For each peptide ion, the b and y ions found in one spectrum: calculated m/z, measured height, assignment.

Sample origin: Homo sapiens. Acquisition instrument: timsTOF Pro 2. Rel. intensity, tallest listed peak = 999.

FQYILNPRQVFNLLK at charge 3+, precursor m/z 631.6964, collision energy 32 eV
276.134 562 b2
373.281 298 y3
439.198 631 b3
487.324 294 y4
552.282 571 b4
557.840 770 y9^2+
614.862 459 y10^2+
630.348 359 b10^2+
634.392 255 y5
671.404 899 y11^2+
703.883 407 b11^2+
727.946 739 y12^2+
733.461 268 y6
779.409 242 b6
809.477 999 y13^2+
861.519 363 y7
873.507 407 y14^2+
873.988 246 b14^2+
1017.620 355 y8
1114.673 380 y9
1341.800 251 y11

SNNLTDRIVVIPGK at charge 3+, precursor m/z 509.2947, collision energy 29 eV
202.082 780 b2
204.134 999 y2
301.187 600 y3
414.271 497 y4
513.340 360 y5
549.338 284 y10^2+
612.408 497 y6
662.901 802 y12^2+
719.922 660 y13^2+
914.469 289 b8
1097.668 699 y10
1112.606 388 b10

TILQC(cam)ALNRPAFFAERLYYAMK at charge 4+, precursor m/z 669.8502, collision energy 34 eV
215.139 464 b2
278.153 999 y2
328.223 628 b3
349.190 693 y3
456.282 590 b4
512.254 339 y4
535.792 470 b9^2+
616.312 660 b5
646.329 55 y10^2+
675.317 420 y5
687.349 366 b6
788.401 410 y6
802.424 453 b14^2+
803.908 606 y13^2+
881.958 628 y14^2+
995.522 764 y16^2+
1031.041 218 y17^2+
1073.545 235 y8
1111.056 584 y18^2+
1144.582 546 y9
1175.085 764 y19^2+
1291.650 404 y10

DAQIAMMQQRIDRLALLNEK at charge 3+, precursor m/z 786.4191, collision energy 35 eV
308.687 63 y5^2+
315.130 886 b3
428.214 659 b4
499.251 465 b5
734.933 867 y12^2+
779.385 993 b13^2+
800.488 390 y7
864.483 622 y14^2+
871.445 766 b15^2+
927.987 999 b16^2+
930.003 836 y15^2+
956.589 427 y8
965.522 415 y16^2+
1022.064 597 y17^2+
1086.093 195 y18^2+
1106.072 421 b19^2+

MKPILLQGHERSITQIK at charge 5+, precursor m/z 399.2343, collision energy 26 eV
388.255 634 y3
489.303 672 y4
584.825 871 y10^2+
648.855 999 y11^2+
652.369 551 b11^2+
705.397 730 y12^2+
761.939 659 y13^2+

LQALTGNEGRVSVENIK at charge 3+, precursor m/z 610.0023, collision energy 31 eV
242.150 286 b2
313.187 270 b3
374.240 220 y3
426.271 206 b4
501.291 385 y9^2+
565.812 339 y10^2+
602.351 173 y5
651.344 377 y12^2+
701.868 407 y13^2+
758.410 493 y14^2+
784.905 449 b15^2+
793.928 999 y15^2+
857.958 270 y16^2+
944.552 162 y8
1001.574 198 y9
1130.616 168 y10
1244.659 215 y11
1402.729 99 y13

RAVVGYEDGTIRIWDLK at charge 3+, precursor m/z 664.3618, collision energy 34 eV
260.197 333 y2
415.748 179 y6^2+
483.304 354 b5
551.324 97 y9^2+
608.838 524 y10^2+
646.367 191 b6
659.349 412 b12^2+
674.387 266 y5
715.891 245 b13^2+
775.410 203 b7
808.931 212 b14^2+
866.444 999 b15^2+
890.437 148 b8
917.989 230 y16^2+
922.986 633 b16^2+
947.458 212 b9
1101.641 397 y9
1161.590 157 b11

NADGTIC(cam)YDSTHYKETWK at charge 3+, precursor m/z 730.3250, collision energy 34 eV
301.114 432 b3
358.136 223 b4
434.240 106 y3
459.183 196 b5
563.282 353 y4
572.267 326 b6
590.293 383 y9^2+
647.807 999 y10^2+
729.338 211 y11^2+
732.298 85 b7
809.354 739 y12^2+
854.441 163 y6
865.896 368 y13^2+
878.368 386 b15^2+
895.361 81 b8
916.420 208 y14^2+
928.891 281 b16^2+
944.930 323 y15^2+
991.500 253 y7
1002.444 691 y16^2+
1021.931 284 b17^2+
1037.962 435 y17^2+
1179.579 69 y9
1294.606 75 y10
1457.670 311 y11
1617.700 166 y12

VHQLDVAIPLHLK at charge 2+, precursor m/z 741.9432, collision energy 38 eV
237.135 607 b2
260.197 651 y2
365.193 548 b3
397.256 999 y3
478.277 747 b4
510.340 444 y4
593.304 400 b5
607.393 377 y5
692.373 540 b6
720.477 570 y6
763.410 792 b7
791.514 681 y7
876.494 599 b8
973.547 303 b9
1005.609 851 y9
1086.631 555 b10
1118.693 599 y10
1246.752 518 y11

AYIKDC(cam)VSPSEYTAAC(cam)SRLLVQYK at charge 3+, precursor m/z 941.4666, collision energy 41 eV
376.176 442 b6^2+
537.303 720 y4
591.314 639 b5
650.387 679 y5
705.382 693 y12^2+
751.344 394 b6
757.845 904 b13^2+
850.413 190 b7
943.477 598 y16^2+
986.993 666 y17^2+
1030.464 428 b18^2+
1036.528 816 y18^2+
1174.057 781 y20^2+
1193.083 224 b21^2+
1238.104 748 y21^2+
1257.112 999 b22^2+

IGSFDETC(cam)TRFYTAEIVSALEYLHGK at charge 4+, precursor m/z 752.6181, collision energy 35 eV
341.193 356 y3
454.277 397 y4
465.756 524 y8^2+
509.272 516 y9^2+
520.240 397 b5
558.806 433 y10^2+
617.341 406 y5
657.793 173 b11^2+
739.324 415 b12^2+
746.383 999 y6
765.912 178 y14^2+
789.848 301 b13^2+
847.443 575 y15^2+
859.467 383 y7
889.888 990 b15^2+
930.504 365 y8
1017.536 506 y9
1116.605 447 y10
1180.091 91 y20^2+
1229.689 324 y11
1244.612 329 y21^2+
1358.731 383 y12
1477.642 661 b12

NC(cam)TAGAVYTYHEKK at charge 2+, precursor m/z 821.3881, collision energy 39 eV
275.081 999 b2
541.309 749 y4
674.293 962 b7
805.420 601 y6
1195.611 638 y10
1266.648 943 y11
1367.695 796 y12

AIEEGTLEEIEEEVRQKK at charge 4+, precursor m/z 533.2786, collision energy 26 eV
458.764 833 y7^2+
523.285 532 y8^2+
579.828 410 y9^2+
601.283 653 b6
644.349 999 y10^2+
708.870 788 y11^2+
815.936 800 y13^2+
843.409 378 b8
844.447 480 y14^2+
972.452 659 b9

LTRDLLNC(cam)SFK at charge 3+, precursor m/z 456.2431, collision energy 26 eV
243.637 770 b4^2+
294.181 786 y2
371.240 606 b3
381.213 491 y3
486.267 404 b4
537.274 764 b9^2+
541.244 382 y4
576.795 546 y9^2+
599.351 922 b5
627.319 513 y10^2+
655.287 999 y5
712.435 606 b6
768.371 628 y6
826.478 273 b7
996.482 382 y8